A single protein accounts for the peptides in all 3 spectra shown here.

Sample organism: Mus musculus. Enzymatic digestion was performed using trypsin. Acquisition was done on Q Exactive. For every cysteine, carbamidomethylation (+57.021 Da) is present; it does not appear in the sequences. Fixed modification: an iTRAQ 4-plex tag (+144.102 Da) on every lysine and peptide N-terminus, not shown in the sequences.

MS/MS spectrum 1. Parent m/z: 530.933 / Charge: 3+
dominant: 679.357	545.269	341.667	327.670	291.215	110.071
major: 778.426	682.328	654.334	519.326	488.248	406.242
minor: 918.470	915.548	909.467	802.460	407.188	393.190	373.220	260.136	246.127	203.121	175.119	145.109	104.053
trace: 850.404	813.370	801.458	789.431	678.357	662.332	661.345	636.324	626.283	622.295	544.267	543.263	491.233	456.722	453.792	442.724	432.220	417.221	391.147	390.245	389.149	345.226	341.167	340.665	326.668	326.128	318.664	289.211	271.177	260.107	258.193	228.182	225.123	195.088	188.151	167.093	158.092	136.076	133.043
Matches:
1. DIDGHMVCLDK, probability 0.99
Marked peaks:
y1: 291.215
y2: 406.242
y3: 519.326
y4: 679.357
y5: 778.426
y6: 909.467
b1: 260.136
b2: 373.220
b3: 488.248
b4: 545.269
b5: 682.328
b5^2: 341.667
b6: 813.370
b6^2: 407.188
b7^2: 456.722
y4-H2O: 661.345
y4-NH3: 662.332
a2: 345.226
a5: 654.334
internal GH-CO: 167.093
internal GH: 195.088
internal VC: 260.107
internal GHM: 326.128
internal CLD: 389.149
internal MVC: 391.147
imm M: 104.053
imm H: 110.071
imm C(cam): 133.043
cleaved tag: 145.109

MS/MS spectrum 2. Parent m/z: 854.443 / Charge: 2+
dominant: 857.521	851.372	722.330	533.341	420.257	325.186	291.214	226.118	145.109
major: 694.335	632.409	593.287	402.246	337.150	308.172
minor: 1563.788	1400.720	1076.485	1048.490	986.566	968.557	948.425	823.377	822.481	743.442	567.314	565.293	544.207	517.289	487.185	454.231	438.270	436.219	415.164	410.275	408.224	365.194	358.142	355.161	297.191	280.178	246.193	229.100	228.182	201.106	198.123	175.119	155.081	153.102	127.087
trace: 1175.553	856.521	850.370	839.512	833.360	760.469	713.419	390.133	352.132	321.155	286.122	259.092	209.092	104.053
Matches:
1. YGPMEEPQVIEK, probability 0.99
Marked peaks:
y1: 291.214
y2: 420.257
y3: 533.341
y4: 632.409
y5: 760.469
y6: 857.521
y7: 986.566
y11: 1400.720
b1: 308.172
b2: 365.194
b4: 593.287
b5: 722.330
b6: 851.372
b7: 948.425
b8: 1076.485
b9: 1175.553
y2-H2O: 402.246
y5-NH3: 743.442
y6-H2O: 839.512
y7-H2O: 968.557
b6-H2O: 833.360
a1: 280.178
a4: 565.293
a5: 694.335
a6: 823.377
a8: 1048.490
internal GP-CO: 127.087
internal GP: 155.081
internal PQ-CO: 198.123
internal PM-CO: 201.106
internal PQ: 226.118
internal PM: 229.100
internal EE: 259.092
internal GPM: 286.122
internal PQV: 325.186
internal EPQ-H2O: 337.150
internal EPQ: 355.161
internal PME: 358.142
internal MEE: 390.133
internal GPME: 415.164
internal PQVI: 438.270
internal EPQV: 454.231
internal PMEE: 487.185
internal PQVIE: 567.314
imm M: 104.053
cleaved tag: 145.109

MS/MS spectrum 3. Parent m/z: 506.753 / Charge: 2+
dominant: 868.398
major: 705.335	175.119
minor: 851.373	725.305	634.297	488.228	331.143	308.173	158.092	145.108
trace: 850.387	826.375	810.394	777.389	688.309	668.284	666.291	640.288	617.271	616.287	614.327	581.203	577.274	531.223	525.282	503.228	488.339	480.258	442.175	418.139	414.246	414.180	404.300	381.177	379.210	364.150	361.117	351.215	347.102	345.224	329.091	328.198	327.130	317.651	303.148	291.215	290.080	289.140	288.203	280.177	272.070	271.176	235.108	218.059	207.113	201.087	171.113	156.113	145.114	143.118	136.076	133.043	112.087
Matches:
1. YAECGLR, probability 0.99
Marked peaks:
y1: 175.119
y2: 288.203
y3: 345.224
y5: 634.297
y5^2: 317.651
y6: 705.335
b1: 308.173
b2: 379.210
b4: 668.284
b5: 725.305
y1-NH3: 158.092
y2-NH3: 271.176
y3-NH3: 328.198
y4-NH3: 488.228
y5-H2O: 616.287
y5-NH3: 617.271
y6-NH3: 688.309
a1: 280.177
a2: 351.215
a3: 480.258
a4: 640.288
internal GL-CO: 143.118
internal GL: 171.113
internal AE: 201.087
internal CG: 218.059
internal EC-H2O: 272.070
internal EC: 290.080
internal ECG-H2O: 329.091
internal CGL: 331.143
internal ECG: 347.102
internal AEC: 361.117
internal AECG: 418.139
imm R-NH3: 112.087
imm C(cam): 133.043
imm Y: 136.076
cleaved tag: 145.108

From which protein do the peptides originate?
Phospholipid hydroperoxide glutathione peroxidase GPX4 (Gpx4, O70325).

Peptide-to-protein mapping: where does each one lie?
DIDGHMVCLDK (48-58), YAECGLR (90-96), YGPMEEPQVIEK (180-191).

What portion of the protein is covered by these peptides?
Out of 197 residues, 30; that is 15%.